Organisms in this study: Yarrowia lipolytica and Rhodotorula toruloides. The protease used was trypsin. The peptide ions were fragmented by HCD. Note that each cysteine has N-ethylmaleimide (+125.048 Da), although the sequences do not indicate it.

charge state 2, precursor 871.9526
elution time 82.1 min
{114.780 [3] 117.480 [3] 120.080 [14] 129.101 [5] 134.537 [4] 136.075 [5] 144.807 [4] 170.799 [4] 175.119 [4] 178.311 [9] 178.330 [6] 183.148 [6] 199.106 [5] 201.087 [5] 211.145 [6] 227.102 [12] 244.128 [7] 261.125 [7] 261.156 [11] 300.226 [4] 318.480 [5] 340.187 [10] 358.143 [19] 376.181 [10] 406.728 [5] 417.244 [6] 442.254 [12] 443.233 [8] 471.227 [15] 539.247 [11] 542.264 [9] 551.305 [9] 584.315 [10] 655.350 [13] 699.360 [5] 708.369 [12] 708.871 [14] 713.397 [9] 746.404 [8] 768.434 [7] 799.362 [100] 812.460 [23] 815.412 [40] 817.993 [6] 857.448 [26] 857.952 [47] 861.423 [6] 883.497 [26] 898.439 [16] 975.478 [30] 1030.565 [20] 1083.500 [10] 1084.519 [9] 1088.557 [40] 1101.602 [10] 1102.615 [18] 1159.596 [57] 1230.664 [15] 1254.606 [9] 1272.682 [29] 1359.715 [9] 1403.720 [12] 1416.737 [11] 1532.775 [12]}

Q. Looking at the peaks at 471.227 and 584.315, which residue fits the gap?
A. The gap amounts to 113.088; the matching residue is leucine or isoleucine (L/I) at residue mass 113.084.

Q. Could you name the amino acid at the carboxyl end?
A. Arginine [R].

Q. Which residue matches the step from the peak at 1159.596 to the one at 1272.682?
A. Subtraction gives 113.086, which matches the residue mass of leucine or isoleucine (L/I) (113.084).

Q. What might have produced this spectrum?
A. IPEMLALNDDTLLER, 99%

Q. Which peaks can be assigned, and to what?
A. 175.12: y1 | 417.24: y3 | 746.40: y6 | 975.48: y8 | 1088.56: y9 | 1159.60: y10 | 1272.68: y11 | 1403.72: y12 | 1532.78: y13 | 815.41: y14(2+) | 211.15: b2 | 340.19: b3 | 471.23: b4 | 584.32: b5 | 655.35: b6 | 768.43: b7 | 183.15: a2 | 443.23: a4 | 358.14: internal-PEM | 542.26: internal-PEMLA

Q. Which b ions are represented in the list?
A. b2, b3, b4, b5, b6 and b7.

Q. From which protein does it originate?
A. 1-acyl-sn-glycerol-3-phosphate acyltransferase (Rt10032_c02g1222, A0A511KB54, Rhodotorula toruloides), residues 648 to 662 (other genes whose proteins hold it: 3).

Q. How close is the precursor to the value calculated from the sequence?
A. A theoretical m/z of 871.9533 puts the error at -0.8 ppm.